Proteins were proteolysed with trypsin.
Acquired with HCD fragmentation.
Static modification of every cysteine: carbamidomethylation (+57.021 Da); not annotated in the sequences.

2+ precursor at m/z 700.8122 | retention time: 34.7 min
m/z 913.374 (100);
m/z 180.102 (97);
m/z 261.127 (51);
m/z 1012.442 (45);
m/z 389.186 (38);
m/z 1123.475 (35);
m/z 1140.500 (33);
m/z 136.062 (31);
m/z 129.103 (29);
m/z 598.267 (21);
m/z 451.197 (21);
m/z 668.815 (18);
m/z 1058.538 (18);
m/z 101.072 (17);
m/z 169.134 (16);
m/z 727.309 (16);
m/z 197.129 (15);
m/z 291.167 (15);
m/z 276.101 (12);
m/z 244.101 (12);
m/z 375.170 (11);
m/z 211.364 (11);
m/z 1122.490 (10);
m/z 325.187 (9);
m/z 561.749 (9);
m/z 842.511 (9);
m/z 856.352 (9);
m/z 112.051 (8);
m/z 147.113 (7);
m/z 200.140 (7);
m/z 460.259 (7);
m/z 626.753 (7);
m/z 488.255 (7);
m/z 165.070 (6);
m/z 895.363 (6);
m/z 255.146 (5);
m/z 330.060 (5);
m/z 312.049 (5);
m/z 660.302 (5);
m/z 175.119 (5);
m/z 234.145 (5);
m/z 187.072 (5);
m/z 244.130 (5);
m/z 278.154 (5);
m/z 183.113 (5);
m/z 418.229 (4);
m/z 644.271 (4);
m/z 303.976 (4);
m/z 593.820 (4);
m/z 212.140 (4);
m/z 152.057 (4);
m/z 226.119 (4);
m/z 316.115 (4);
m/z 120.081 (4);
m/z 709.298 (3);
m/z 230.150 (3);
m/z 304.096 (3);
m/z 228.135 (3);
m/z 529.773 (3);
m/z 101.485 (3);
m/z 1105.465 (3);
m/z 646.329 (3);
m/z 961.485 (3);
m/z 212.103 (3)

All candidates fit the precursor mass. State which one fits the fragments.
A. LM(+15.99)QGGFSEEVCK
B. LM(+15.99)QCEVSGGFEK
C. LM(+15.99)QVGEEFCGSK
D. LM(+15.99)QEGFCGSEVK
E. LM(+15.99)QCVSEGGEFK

LM(+15.99)QVGEEFCGSK (C). Totals of matched b and y ions: 6 for A, 6 for B, 14 for C, 6 for D and 6 for E.

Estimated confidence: near certain, 99%
Peaks accounted for: y8 (913.374); b2 (261.127); y9 (1012.442); b3 (389.186); y10-17 (1123.475); y10 (1140.500); y1-18 (129.103); y5 (598.267); y4 (451.197); p-64^2 (668.815); Q immonium (101.072); y6 (727.309); b2-64 (197.129); y3 (291.167); int(M(+15.99)Q) (276.101); int(M(+15.99)QV) (375.170); y10-18 (1122.490); b3-64 (325.187); y10-18^2 (561.749); y7 (856.352); y1 (147.113); int(QV-28) (200.140); a4 (460.259); b4 (488.255); y8-18 (895.363); y2 (234.145); int(GE) (187.072); y11^2 (644.271); int(GEE) (316.115); F immonium (120.081); y6-18 (709.298); int(QV) (228.135)